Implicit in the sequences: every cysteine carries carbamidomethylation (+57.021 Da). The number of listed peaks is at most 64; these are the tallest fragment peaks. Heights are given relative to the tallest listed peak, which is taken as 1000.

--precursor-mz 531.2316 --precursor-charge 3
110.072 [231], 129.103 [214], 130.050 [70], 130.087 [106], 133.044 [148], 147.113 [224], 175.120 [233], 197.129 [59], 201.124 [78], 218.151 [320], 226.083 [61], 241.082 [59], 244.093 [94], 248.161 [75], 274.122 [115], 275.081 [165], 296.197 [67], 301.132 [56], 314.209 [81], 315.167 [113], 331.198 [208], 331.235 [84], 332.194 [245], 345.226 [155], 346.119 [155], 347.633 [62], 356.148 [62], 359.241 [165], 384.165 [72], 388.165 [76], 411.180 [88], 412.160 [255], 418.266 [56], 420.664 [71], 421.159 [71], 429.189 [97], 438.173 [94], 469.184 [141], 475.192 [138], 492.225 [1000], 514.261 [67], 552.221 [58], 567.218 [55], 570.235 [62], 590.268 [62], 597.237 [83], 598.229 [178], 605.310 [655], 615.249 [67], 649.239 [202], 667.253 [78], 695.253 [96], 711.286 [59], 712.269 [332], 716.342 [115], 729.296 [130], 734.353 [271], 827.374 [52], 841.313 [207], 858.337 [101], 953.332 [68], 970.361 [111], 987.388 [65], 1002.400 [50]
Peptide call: QYHGENEEICNAK
Confidence: 99%
Intensity explained: 73%
Bonds covered: 9 of 12
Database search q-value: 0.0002
From protein: Triosephosphate isomerase (tpiA2, A0ABY3ZA78)
Protein positions: 106-118
Organism: Streptomyces rimosus
Precursor neutral mass: 1590.673 Da
Residues the ladder does not order: Q1-H3, G4-E5
Peaks accounted for:
| m/z | ion |
|---|---|
| 110.072 | imm H |
| 129.103 | y1-H2O |
| 130.087 | y1-NH3 |
| 133.044 | imm C(cam) |
| 147.113 | y1 |
| 201.124 | y2-NH3 |
| 218.151 | y2 |
| 226.083 | int. EN-H2O |
| 244.093 | int. EN |
| 274.122 | b2-H2O |
| 275.081 | int. CN |
| 301.132 | int. YH |
| 315.167 | y3-NH3 |
| 332.194 | y3 |
| 346.119 | int. CNA |
| 356.148 | b6-H2O++ |
| 388.165 | int. ICN |
| 411.180 | b3-H2O |
| 412.160 | b3-NH3 |
| 420.664 | b7-H2O++ |
| 421.159 | b7-NH3++ |
| 429.189 | b3 |
| 438.173 | int. HGEN |
| 469.184 | b4-NH3 |
| 492.225 | y4 |
| 597.237 | b5-H2O |
| 598.229 | b5-NH3 |
| 605.310 | y5 |
| 615.249 | b5 |
| 711.286 | b6-H2O |
| 712.269 | b6-NH3 |
| 716.342 | y6-H2O |
| 729.296 | b6 |
| 734.353 | y6 |
| 841.313 | b7-NH3 |
| 858.337 | b7 |
| 970.361 | b8-NH3 |
| 987.388 | b8 |

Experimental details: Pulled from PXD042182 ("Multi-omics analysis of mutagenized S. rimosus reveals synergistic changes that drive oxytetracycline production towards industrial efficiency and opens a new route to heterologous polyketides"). Taxonomy: Streptomyces rimosus subsp. rimosus. Conditions of this sample: material: cells. Cleaved with trypsin. Source instrument: Q Exactive HF. Where isotope peaks gave a fragment's charge, it was converted to its singly charged m/z.